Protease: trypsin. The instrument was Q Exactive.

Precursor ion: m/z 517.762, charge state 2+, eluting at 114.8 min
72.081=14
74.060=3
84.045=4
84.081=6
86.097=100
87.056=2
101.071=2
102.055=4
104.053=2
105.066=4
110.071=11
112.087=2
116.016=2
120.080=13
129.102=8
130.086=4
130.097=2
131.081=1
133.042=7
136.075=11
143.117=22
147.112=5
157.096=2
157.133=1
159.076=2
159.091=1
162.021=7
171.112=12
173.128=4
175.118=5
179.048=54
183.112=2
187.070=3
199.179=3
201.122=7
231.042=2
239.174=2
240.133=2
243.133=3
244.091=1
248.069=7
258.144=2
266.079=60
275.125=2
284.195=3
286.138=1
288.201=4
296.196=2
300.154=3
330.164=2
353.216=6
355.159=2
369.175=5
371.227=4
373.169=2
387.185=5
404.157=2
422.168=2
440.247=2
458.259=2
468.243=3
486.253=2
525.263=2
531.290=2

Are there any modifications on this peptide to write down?
Yes, record carbamidomethylation on C10.

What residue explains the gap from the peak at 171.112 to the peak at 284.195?
Between the peaks lies a gap of 113.083, matching leucine or isoleucine (L/I), for which the residue mass is 113.084.

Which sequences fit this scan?
GIISLEGVSC[Carbamidomethyl]
Estimated probability: 99%

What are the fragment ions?
  72.08 Imm-V
  84.05 Imm-E-H2O
  86.10 Imm-L/I
  102.06 Imm-E
  129.10 int GV-CO
  133.04 Imm-C(cam)
  143.12 a2
  157.10 int GV
  159.08 int EG-CO
  171.11 b2
  173.13 int IS-CO
  179.05 y1
  183.11 int IS-H2O
  187.07 int EG
  201.12 int IS
  243.13 int LE
  248.07 y2-H2O
  266.08 y2
  284.20 b3
  286.14 int EGV
  300.15 int LEG
  330.16 int SLE
  353.22 b4-H2O
  371.23 b4
  373.17 int EGVS
  387.19 int SLEG
  404.16 y4-H2O
  422.17 y4

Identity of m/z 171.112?
Ion: b2. m/z: 171.112. Corresponds to the first 2 residues (GI), charge 1+.

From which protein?
Cofilin-1-like (LOC115596464, A0A671YQQ7), residues 151 to 160.